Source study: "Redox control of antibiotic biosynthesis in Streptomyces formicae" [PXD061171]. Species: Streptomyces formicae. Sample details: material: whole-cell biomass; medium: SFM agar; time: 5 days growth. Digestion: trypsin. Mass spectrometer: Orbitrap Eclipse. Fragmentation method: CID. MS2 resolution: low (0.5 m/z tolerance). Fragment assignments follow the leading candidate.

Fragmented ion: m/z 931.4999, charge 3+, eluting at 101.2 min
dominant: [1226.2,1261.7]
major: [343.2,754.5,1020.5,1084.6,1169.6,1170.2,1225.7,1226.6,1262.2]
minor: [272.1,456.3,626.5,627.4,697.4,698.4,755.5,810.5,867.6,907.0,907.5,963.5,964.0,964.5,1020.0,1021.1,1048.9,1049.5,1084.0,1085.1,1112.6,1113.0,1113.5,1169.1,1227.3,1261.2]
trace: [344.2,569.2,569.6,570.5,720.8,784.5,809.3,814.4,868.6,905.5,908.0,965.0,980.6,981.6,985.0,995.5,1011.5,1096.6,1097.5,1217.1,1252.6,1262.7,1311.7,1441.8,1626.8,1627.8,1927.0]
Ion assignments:
272.1  y2
343.2  y3
456.3  y4
569.6  y5
626.5  y6
627.4  y6 13C
697.4  y7 or b3
754.5  y8
755.5  y8 13C
810.5  b4
867.6  y9 or b5
907.0  b13(2+)
963.5  b14(2+) or y18(2+)
980.6  y10
981.6  y10 13C
995.5  b6
1020.5  b15(2+)
1048.9  y20(2+) or b16(2+)
1084.0  b17(2+)
1096.6  b7
1113.0  b18(2+)
1169.6  b19(2+)
1225.7  b20(2+)
1261.7  b21(2+)
1311.7  b9
1626.8  b12
1627.8  b12 13C
Peptide candidates:
1) (tmtpro)-QYTLGQTSQEADWLIGAGLLAPR (prob. 0.90)
Mods: a TMTpro tag on the N-terminus
Formula: C119[13C]7H199N31[15N]2O38
Theoretical neutral mass: 2791.4829 Da
Mass error: -1.8 ppm
Matched intensity: 48%
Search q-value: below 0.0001
Species: Streptomyces formicae
Residues whose order the peaks leave open: Q1-L4, G5-Q6, S8-Q9, E10-D12, G16-A17, P22-R23